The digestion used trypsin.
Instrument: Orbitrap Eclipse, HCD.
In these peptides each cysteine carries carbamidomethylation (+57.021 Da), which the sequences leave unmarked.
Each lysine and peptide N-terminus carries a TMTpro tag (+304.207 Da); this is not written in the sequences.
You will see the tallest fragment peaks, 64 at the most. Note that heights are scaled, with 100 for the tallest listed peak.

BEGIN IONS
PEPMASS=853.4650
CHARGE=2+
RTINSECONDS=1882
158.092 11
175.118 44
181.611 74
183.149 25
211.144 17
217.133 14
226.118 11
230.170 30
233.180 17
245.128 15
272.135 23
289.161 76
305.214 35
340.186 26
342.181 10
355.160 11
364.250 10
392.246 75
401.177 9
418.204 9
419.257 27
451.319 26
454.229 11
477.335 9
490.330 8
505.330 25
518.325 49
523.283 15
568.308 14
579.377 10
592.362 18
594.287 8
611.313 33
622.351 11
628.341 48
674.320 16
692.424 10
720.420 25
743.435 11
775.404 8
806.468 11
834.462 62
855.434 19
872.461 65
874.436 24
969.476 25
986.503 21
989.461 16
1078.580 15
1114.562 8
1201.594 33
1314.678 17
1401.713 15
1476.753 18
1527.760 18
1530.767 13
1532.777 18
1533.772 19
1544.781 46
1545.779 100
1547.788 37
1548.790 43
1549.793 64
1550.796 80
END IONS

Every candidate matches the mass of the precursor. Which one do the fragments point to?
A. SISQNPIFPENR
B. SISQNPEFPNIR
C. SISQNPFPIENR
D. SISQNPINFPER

Choice C (SISQNPFPIENR). Number of matched b and y ions: 14 for A, 12 for B, 16 for C and 12 for D.

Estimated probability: 0.99
Annotation: 289.161 y2, 392.246 b1, 872.461 y7, 834.462 b5, 628.341 y5, 175.118 y1, 305.214 cleaved tag, 1201.594 y10, 611.313 y5-17, 340.186 internal PIE, 720.420 b4, 505.330 b2, 183.149 internal PI-28, 969.476 y8-17, 272.135 y2-17, 986.503 y8, 855.434 y7-17, 592.362 b3, 1314.678 y11, 211.144 internal PI, 1078.580 b7, 245.128 internal PF, 217.133 internal PF-28, 454.229 internal PIEN, 806.468 a5, 158.092 y1-17, 364.250 a1, 692.424 a4, 342.181 internal PFP, 401.177 y3-17, 418.204 y3, 477.335 a2, 1114.562 y9, 775.404 y6